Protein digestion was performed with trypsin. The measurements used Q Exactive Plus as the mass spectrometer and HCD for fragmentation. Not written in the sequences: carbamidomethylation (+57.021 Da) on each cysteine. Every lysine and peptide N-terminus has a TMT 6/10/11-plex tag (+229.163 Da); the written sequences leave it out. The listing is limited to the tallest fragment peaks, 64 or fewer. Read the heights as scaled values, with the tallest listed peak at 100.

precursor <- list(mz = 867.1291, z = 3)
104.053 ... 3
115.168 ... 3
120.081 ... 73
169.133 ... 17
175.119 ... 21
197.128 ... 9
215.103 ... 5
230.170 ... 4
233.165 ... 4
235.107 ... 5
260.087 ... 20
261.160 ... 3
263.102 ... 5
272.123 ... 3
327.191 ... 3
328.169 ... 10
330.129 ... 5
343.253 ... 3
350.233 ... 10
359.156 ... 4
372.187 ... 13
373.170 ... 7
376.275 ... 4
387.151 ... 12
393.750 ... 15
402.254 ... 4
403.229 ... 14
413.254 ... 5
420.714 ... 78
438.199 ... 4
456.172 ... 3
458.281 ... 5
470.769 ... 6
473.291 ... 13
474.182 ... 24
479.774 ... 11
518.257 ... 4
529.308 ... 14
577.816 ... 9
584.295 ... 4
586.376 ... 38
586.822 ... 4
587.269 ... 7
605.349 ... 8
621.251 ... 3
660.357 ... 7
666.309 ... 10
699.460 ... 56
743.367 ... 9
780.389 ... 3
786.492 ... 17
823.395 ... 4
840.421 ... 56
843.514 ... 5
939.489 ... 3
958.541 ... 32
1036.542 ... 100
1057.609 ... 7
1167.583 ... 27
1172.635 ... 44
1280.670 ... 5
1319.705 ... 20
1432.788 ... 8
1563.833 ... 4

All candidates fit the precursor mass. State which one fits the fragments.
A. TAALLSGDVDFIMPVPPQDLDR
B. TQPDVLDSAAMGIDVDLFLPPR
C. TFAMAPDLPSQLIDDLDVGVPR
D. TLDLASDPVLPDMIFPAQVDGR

A. b and y ions matched: 24 for A, 1 for B, 1 for C and 1 for D.

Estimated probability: 99%
Peak assignments: 175.119: y1 +R; 403.229: y3 +LD; 518.257: y4 +D; 743.367: y6 +PQ; 372.187: y6^2; 840.421: y7 +P; 420.714: y7^2; 939.489: y8 +V; 1036.542: y9 +P; 1167.583: y10 +M; 584.295: y10^2; 1280.670: y11 +I; 402.254: b2 +TA; 473.291: b3 +A; 586.376: b4 +L; 699.460: b5 +L; 786.492: b6 +S; 843.514: b7 +G; 958.541: b8 +D; 1057.609: b9 +V; 1172.635: b10 +D; 1319.705: b11 +F; 1432.788: b12 +I; 1563.833: b13 +M; 823.395: y7-NH3; 169.133: int. PV-CO; 197.128: int. PV; 215.103: int. DV; 233.165: int. FI-CO; 235.107: int. DF-CO; 260.087: int. SGD; 261.160: int. FI; 263.102: int. DF; 272.123: int. GDV; 328.169: int. MPV; 330.129: int. DVD; 359.156: int. SGDV; 373.170: int. LSGD; 387.151: int. GDVD; 438.199: int. PPQD; 666.309: int. PPQDLD; 104.053: imm M; 120.081: imm F; 230.170: intact tag